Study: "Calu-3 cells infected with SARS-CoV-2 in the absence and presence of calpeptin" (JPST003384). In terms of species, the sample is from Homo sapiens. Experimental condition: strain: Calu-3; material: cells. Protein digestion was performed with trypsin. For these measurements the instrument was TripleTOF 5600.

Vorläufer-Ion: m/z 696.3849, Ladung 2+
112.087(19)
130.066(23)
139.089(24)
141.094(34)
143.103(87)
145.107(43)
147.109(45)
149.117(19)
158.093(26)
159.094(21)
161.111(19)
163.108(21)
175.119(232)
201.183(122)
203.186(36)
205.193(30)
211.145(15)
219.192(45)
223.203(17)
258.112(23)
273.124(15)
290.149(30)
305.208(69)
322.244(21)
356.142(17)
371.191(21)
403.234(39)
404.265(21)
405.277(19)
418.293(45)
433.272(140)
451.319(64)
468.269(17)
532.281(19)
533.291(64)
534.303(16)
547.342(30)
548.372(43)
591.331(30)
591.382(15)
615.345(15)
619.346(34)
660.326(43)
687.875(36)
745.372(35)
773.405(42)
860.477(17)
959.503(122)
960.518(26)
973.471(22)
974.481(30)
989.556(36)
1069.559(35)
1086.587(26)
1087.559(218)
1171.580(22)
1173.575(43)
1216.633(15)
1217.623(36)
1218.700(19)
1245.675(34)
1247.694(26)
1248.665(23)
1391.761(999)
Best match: [iTRAQ8plex]-QWLQEIDR [0.99]
Modified residues: an iTRAQ 8-plex tag on the N-terminus | Monoisotopic mass: 1390.7512 Da | Backbone bonds with an ion: 7 of 7 | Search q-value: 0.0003 | Order not shown by the fragments: none
Explained peaks: 112.09 [Imm-R-NH3] | 158.09 [y1-NH3] | 159.09 [Imm-W] | 175.12 [y1] | 273.12 [y2-NH3] | 290.15 [y2] | 371.19 [LQE internal] | 403.23 [y3] | 405.28 [a1] | 433.27 [b1] | 532.28 [y4] | 619.35 [b2] | 660.33 [y5] | 687.88 [precursor-NH3++] | 773.41 [y6] | 860.48 [b4] | 959.50 [y7] | 1217.62 [b7] | 1391.76 [precursor]